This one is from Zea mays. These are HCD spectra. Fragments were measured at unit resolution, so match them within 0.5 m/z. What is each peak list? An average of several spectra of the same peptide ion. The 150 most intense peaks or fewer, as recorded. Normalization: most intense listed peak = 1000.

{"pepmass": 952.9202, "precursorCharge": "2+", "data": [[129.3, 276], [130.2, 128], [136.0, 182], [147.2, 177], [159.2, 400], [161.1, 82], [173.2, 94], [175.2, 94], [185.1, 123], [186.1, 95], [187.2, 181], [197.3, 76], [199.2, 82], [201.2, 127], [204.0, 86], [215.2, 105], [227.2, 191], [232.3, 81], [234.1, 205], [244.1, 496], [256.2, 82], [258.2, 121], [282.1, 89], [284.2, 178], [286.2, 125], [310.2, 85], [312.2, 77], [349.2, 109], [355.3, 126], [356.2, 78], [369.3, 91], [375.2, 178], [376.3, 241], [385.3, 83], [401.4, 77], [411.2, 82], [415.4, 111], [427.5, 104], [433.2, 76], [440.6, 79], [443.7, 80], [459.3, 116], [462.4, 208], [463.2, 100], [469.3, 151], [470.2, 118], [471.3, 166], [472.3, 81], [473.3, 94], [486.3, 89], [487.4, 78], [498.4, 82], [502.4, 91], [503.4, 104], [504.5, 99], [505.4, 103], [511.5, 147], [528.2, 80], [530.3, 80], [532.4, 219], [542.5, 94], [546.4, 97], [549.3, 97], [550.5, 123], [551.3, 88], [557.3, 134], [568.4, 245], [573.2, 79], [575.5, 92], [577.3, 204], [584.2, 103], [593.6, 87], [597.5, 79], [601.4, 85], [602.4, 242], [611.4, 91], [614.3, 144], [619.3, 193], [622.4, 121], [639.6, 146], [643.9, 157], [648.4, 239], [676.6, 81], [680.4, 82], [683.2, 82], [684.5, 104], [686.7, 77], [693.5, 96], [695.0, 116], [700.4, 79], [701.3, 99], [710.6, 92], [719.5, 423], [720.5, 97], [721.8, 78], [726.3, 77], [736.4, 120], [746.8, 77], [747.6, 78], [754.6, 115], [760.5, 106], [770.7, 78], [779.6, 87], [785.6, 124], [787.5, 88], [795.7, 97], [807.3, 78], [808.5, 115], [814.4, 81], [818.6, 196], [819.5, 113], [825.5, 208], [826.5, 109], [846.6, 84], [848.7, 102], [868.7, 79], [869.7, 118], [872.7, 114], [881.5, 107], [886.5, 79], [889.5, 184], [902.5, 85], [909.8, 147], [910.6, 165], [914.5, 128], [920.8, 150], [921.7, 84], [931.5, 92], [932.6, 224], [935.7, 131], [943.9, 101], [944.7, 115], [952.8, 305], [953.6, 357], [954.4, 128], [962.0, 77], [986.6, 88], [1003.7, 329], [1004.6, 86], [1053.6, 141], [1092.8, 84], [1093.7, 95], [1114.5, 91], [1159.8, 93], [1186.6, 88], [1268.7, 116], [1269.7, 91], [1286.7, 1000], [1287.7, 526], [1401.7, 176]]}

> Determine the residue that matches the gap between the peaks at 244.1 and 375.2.
Difference 131.1, in line with methionine (M) (residue mass 131.0).

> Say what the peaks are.
147.2	y1+
234.1	y2+
349.2	y3+
462.4	y4+
577.3	y5+
648.4	y6+
719.5	y7+
818.6	y8+
932.6	y9+
1003.7	y10+
1286.7	y13+
1401.7	y14+
244.1	b2+
375.2	b3+
619.3	b5+
902.5	b8+
1186.6	b11+
486.3	b4-H2O+
601.4	b5-H2O+
720.5	y7+ M+1
819.5	y8+ M+1
1004.6	y10+ M+1
1287.7	y13+ M+1

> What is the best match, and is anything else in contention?
WGMEDPGEANVAADLDSK
Match probability: 0.99

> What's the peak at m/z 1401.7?
It is y14+ at m/z 1401.7: the last 14 residues (DPGEANVAADLDSK), charge 1+.

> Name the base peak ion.
At m/z 1286.7 the ion is y13+, which denotes the last 13 residues (PGEANVAADLDSK), charge 1+.

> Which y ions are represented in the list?
y1, y2, y3, y4, y5, y6, y7, y8, y9, y10, y13 and y14.